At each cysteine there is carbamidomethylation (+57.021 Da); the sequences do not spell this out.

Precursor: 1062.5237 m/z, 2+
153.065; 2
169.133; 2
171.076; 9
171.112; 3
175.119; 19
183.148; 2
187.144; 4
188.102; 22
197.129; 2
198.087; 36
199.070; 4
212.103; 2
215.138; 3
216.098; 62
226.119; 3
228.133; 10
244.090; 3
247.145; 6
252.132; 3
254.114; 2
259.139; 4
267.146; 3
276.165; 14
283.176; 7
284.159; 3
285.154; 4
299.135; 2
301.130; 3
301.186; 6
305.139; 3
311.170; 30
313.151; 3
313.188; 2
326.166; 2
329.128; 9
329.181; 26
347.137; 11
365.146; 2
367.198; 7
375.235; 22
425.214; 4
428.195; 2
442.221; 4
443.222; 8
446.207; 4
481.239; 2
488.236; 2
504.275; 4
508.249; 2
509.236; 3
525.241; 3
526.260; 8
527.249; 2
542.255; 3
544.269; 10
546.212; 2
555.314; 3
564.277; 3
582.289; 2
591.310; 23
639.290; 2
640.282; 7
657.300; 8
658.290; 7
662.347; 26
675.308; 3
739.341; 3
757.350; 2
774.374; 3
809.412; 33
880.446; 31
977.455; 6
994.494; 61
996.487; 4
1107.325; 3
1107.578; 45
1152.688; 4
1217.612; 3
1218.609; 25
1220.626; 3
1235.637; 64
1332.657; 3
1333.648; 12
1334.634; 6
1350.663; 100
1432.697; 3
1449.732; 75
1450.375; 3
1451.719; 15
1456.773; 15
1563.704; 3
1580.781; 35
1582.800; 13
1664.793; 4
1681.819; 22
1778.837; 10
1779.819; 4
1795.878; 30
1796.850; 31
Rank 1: NTINTMVDQLNAFASEVTR [99%]
Elemental formula: C89H146N26O32S
Calculated monoisotopic mass: 2123.0317 Da
Precursor error: +0.5 ppm
Intensity explained: 82%
Cleavages seen: 17 of 18
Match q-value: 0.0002
Measured neutral mass: 2123.033 Da
Assigned peaks:
- 1350.663: y12
- 1449.732: y13
- 1235.637: y11
- 216.098: b2
- 994.494: y9
- 1107.578: y10
- 198.087: b2-18
- 1580.781: y14
- 809.412: y7
- 880.446: y8
- 311.170: b3-18
- 1795.878: y16
- 329.181: b3
- 662.347: y6
- 1218.609: y11-17
- 591.310: y5
- 188.102: a2
- 1681.819: y15
- 375.235: y3
- 175.119: y1
- 276.165: y2
- 1333.648: y12-17
- 347.137: int. NTM
- 1778.837: y16-17
- 228.133: int. IN
- 544.269: b5
- 329.128: int. NTM-18
- 526.260: b5-18
- 443.222: b4
- 657.300: b6-18
- 658.290: b6-17
- 301.186: a3
- 977.455: y9-17
- 425.214: b4-18
- 504.275: y4
- 446.207: int. NTMV
- 996.487: y18-18(2+)
- 1664.793: y15-17
- 199.070: b2-17
- 259.139: y2-17
- 187.144: int. TI-28
- 1432.697: y13-17
- 1217.612: y11-18
- 215.138: int. TI
- 774.374: b7
- 1332.657: y12-18
- 244.090: int. DQ
- 675.308: b6
- 757.350: b7-17
- 197.129: int. TI-18
- 527.249: b5-17

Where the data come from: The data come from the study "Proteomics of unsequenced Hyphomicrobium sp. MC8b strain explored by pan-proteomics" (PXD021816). This sample is of Hyphomicrobium sp. MC8b origin. Recorded for this sample: strain: MC8b; material: cells; medium: mineral minimal medium; time: exponential phase; genome: PRJEB40967. The proteins were cleaved with trypsin. Recorded on Q Exactive HF.